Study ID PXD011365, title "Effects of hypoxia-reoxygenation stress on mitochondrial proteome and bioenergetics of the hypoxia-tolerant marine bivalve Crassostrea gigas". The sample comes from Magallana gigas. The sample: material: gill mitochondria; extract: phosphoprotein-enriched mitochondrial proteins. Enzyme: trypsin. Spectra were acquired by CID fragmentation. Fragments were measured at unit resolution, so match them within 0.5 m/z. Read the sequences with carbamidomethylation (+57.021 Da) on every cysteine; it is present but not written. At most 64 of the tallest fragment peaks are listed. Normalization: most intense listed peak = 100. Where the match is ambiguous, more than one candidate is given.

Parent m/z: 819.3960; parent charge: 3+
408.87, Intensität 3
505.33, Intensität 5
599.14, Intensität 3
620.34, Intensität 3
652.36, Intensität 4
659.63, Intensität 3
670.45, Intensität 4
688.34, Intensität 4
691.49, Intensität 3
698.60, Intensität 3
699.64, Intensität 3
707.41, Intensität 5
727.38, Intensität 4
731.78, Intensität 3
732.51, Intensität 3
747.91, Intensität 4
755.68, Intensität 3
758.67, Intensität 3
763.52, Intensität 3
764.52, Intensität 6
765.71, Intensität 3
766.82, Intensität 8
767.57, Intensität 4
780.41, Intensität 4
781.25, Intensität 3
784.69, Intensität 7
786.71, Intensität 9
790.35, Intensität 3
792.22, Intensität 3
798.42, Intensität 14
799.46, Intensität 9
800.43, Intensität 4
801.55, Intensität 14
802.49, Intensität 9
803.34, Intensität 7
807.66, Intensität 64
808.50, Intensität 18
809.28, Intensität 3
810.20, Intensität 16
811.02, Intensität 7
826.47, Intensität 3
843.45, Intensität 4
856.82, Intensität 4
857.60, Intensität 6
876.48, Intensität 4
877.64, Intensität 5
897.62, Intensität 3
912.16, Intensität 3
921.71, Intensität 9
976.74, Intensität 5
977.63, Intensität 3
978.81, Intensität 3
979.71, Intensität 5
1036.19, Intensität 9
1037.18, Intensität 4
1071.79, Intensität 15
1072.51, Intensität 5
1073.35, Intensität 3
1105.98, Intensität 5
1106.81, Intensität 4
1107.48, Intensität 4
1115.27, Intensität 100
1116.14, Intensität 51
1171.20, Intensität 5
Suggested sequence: VQSANDEVPSQKDEIPVDTEQK
Match confidence: very strong, 99%
Could also be: none found
PTMs: none | Molecular formula: C102H166N28O42 | Monoisotopic mass: 2455.1714 Da | Precursor mass error: -2.1 ppm | Intensity explained: 43% | Bond coverage: 8 of 21 | Precursor neutral mass: 2455.166 Da | Order not shown by the fragments: N5-D6, E7-V8, P9-V17, T19-K22
Peak labels:
1115.27 → y20(2+)
807.66 → y14(2+)
1071.79 → y19(2+)
798.42 → y7-18 or y14-18(2+)
1036.19 → y18(2+)
921.71 → y16(2+)
786.71 → y21(3+)
505.33 → y4
843.45 → b8
620.34 → y5